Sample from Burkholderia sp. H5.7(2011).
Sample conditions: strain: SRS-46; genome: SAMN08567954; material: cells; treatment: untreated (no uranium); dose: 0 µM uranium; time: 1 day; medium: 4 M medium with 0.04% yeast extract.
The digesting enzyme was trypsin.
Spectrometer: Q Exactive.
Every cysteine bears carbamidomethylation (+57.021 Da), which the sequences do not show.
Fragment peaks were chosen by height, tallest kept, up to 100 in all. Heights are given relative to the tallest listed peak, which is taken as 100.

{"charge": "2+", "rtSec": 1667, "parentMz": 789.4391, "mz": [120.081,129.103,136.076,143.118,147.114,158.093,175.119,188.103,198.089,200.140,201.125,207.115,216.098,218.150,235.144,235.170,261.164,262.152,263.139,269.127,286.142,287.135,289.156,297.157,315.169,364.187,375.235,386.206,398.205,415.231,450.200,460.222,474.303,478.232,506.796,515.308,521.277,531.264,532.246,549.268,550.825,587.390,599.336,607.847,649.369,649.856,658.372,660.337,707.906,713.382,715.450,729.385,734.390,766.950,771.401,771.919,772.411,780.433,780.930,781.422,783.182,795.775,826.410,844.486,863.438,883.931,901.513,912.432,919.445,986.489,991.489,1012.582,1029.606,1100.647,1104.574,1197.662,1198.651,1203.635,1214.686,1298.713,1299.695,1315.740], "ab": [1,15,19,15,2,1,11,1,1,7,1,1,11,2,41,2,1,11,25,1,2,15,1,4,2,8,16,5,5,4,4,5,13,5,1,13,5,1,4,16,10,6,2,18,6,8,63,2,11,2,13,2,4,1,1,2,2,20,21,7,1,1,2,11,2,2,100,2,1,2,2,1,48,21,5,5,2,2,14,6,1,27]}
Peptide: YVTNAKGEQIVISR - very high, 99%
PTMs: none
Calculated mass: 1576.8573 Da
Mass error: +4.0 ppm
Backbone bonds with an ion: 13 of 13
Neutral mass: 1576.864 Da
Residues the ladder does not order: none
Marked peaks:
ion	m/z
imm Y	136.076
y1-NH3	158.093
y1	175.119
int(TN-CO)	188.103
int(TN-H2O)	198.089
int(AK)	200.140
int(VT)	201.125
int(TN)	216.098
a2	235.144
y2	262.152
b2	263.139
int(TNA-H2O)	269.127
int(TNA)	287.135
int(VTN-H2O)	297.157
int(VTN)	315.169
b3	364.187
y3	375.235
int(VTNA)	386.206
int(TNAK)	415.231
b4-H2O	460.222
y4	474.303
b4	478.232
y9-NH3^2	506.796
y9^2	515.308
a5	521.277
b5-H2O	531.264
b5-NH3	532.246
b5	549.268
y10^2	550.825
y5	587.390
y11-NH3^2	599.336
y11^2	607.847
y12-H2O^2	649.369
b12-H2O^2	649.856
y12^2	658.372
b6-NH3	660.337
y13^2	707.906
y6	715.450
b7	734.390
p-H2O^2	780.433
p-NH3^2	780.930
y7	844.486
b8	863.438
y8	901.513
b9	991.489
y9-NH3	1012.582
y9	1029.606
y10	1100.647
b10	1104.574
y11-NH3	1197.662
b11	1203.635
y11	1214.686
b12-H2O	1298.713
b12-NH3	1299.695
y12	1315.740